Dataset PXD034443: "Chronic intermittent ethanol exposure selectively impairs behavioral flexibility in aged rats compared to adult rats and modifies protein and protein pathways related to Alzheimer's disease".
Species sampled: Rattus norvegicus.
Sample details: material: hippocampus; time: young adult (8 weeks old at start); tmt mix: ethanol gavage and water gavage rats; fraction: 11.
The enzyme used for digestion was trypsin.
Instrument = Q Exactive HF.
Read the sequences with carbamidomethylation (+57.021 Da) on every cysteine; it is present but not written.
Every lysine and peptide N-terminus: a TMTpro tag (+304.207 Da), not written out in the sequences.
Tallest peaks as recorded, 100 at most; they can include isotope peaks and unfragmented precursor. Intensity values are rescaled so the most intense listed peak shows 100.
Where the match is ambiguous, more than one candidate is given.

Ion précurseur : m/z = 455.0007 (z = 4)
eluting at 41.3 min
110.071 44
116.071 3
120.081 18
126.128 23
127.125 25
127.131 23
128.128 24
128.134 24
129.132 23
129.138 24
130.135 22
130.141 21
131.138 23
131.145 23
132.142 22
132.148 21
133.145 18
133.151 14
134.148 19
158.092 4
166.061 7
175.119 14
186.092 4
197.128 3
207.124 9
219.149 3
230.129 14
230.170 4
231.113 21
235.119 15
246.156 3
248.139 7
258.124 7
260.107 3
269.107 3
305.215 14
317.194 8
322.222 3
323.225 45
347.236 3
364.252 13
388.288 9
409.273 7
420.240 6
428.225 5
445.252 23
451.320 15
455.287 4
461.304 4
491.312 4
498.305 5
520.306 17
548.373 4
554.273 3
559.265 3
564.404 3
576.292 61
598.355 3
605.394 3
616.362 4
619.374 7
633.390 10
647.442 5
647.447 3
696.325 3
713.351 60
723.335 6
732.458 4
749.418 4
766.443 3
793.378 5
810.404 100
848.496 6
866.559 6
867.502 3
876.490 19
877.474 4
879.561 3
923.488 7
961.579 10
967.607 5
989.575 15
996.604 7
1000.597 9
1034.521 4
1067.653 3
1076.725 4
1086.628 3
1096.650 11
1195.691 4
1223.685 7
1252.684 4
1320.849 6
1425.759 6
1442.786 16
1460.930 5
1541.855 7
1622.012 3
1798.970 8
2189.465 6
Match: QFVSQLPHMQAAR (99%)
Modifications: only the fixed ones | Formula: C74[13C]7H130N22[15N]2O21S | Calculated mass: 1815.9739 Da | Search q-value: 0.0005 | Source protein: Vacuolar protein sorting-associated protein 33A (Vps33a, Q63615) | Residues: 337-349 | Taxon: Rattus norvegicus
Ion assignments: y1 +R at 175.119 | y2 +A at 246.156 | y3 +A at 317.194 | y4 +Q at 445.252 | y5 +M at 576.292 | y6 +H at 713.351 | y7 +P at 810.404 | y8 +L at 923.488 | b4 at 766.443 | y1-NH3 at 158.092 | y4-NH3 at 428.225 | y5-NH3 at 559.265 | y6-NH3 at 696.325 | y7-NH3 at 793.378 | y9-NH3 at 1034.521 | b4-NH3 at 749.418 | b5-H2O at 876.490 | b5-NH3 at 877.474 | b6-H2O at 989.575 | b7-H2O at 1086.628 | b8-H2O at 1223.685 | internal PH-CO at 207.124 | internal PH at 235.119 | internal MQ at 260.107 | internal HM at 269.107 | Imm-H at 110.071 | Imm-F at 120.081 | tag ion at 305.215 | reporter ion at 126.128 | reporter ion at 127.125 | reporter ion at 127.131 | reporter ion at 128.128 | reporter ion at 128.134 | reporter ion at 129.132 | reporter ion at 129.138 | reporter ion at 130.135 | reporter ion at 130.141 | reporter ion at 131.138 | reporter ion at 131.145 | reporter ion at 132.142 | reporter ion at 132.148 | reporter ion at 133.145 | reporter ion at 133.151 | reporter ion at 134.148